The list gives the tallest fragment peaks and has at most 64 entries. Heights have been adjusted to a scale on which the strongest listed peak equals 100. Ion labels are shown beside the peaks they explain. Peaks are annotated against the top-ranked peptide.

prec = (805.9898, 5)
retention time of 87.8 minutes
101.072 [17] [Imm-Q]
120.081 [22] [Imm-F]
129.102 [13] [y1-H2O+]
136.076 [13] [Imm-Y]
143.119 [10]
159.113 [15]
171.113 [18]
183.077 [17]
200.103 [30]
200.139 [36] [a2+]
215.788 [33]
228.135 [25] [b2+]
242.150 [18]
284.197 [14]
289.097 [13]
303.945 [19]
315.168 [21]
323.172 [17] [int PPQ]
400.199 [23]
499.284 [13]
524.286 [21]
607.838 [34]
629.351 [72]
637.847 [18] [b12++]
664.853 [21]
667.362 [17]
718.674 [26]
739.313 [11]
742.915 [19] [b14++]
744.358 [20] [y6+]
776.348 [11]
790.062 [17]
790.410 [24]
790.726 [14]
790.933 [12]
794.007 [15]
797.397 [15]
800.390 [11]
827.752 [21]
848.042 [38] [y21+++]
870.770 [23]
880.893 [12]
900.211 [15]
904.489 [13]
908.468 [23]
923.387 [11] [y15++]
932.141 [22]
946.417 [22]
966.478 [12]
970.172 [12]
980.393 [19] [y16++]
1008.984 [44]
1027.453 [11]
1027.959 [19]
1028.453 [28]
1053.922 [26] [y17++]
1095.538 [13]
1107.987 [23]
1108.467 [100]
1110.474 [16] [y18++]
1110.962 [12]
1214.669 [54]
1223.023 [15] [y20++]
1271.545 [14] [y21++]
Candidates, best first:
#1 NIPPEKKPAQGNPLPPQIFNGDRYC(cam)GDYDSFFESK - fairly confident, 90%
Elemental formula: C181H265N47O56S
Precursor error: +1.8 ppm
Intensity explained: 25%
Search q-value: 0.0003

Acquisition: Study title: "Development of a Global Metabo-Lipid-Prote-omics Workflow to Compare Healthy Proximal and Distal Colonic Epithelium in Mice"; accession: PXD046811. Organism of origin: Mus musculus. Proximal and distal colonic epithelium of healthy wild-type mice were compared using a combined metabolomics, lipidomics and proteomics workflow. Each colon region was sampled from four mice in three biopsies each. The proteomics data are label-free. Experimental condition: genotype: wild type; health: healthy. The peptides result from digestion with trypsin. Acquisition: HCD on Q Exactive HF-X.